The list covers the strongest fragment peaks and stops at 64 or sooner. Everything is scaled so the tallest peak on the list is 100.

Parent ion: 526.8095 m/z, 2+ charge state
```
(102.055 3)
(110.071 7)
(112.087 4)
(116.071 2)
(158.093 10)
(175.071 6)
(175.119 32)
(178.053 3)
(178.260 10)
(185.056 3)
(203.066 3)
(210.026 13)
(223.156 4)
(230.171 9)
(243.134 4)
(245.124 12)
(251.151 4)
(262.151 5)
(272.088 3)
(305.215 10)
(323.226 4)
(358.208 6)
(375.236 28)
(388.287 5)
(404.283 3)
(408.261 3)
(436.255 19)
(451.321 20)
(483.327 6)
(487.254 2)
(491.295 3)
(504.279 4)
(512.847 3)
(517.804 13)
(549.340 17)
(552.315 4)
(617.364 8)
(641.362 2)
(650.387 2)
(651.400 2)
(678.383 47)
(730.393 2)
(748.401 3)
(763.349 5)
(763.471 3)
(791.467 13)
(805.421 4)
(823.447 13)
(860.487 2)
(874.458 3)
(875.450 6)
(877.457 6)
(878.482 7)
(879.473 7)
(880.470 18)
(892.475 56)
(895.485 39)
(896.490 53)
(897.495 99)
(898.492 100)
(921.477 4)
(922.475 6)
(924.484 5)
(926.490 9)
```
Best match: VRRHELSR
Estimated probability: 98%
Formula: C43H77N19O12
Calculated monoisotopic mass: 1051.5999 Da
Precursor mass error: +4.3 ppm
Bonds covered: 4 of 7
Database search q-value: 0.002
Taxon: Mus musculus
Residues whose order the peaks leave open: V1-H4
Fragment annotation: 102.055 -> imm E | 110.071 -> imm H | 112.087 -> imm R-NH3 | 158.093 -> y1-NH3 | 175.119 -> y1 | 245.124 -> y2-NH3 | 262.151 -> y2 | 358.208 -> y3-NH3 | 375.236 -> y3 | 487.254 -> y4-NH3 | 504.279 -> y4 | 517.804 -> precursor-H2O++ | 549.340 -> b4 | 650.387 -> a5 | 678.383 -> b5 | 763.471 -> a6 | 791.467 -> b6 | 860.487 -> b7-H2O

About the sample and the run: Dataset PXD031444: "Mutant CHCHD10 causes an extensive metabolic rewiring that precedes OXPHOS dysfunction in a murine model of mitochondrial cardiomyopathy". Organism(s): Mus musculus. The sample: material: heart. Digestion of the proteins employed trypsin. Fragmentation was carried out by HCD, with Orbitrap Fusion Lumos as the instrument.